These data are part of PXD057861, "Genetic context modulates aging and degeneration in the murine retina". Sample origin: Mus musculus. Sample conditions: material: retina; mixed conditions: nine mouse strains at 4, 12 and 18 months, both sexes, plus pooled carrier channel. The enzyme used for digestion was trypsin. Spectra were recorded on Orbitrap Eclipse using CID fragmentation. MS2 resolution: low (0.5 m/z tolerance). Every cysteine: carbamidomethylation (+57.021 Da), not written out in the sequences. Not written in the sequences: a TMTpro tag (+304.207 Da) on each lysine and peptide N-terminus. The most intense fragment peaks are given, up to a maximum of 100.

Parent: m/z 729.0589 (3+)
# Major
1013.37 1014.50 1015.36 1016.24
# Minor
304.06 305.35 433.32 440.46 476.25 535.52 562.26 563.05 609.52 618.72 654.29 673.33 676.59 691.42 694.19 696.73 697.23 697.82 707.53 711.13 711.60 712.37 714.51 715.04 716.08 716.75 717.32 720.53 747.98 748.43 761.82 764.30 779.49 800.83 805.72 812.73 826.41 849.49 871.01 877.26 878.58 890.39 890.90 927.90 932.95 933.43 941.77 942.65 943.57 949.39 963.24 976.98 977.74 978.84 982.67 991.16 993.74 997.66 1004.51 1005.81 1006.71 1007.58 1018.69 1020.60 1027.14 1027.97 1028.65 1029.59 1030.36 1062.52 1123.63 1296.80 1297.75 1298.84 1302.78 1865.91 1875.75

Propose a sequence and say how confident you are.
1. TETQNALKEEEER (99%)

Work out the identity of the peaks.
304.06 y2, 535.52 b2, 747.98 b8++, 764.30 b4, 812.73 b9++, 826.41 y11++, 877.26 b10++, 878.58 b5, 941.77 b11++

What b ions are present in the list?
b2, b4, b5, b8, b9, b10 and b11.

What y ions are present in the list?
y2 and y11.

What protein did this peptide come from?
Transcriptional regulator ATRX (Atrx, Q61687), residues 1476 to 1488.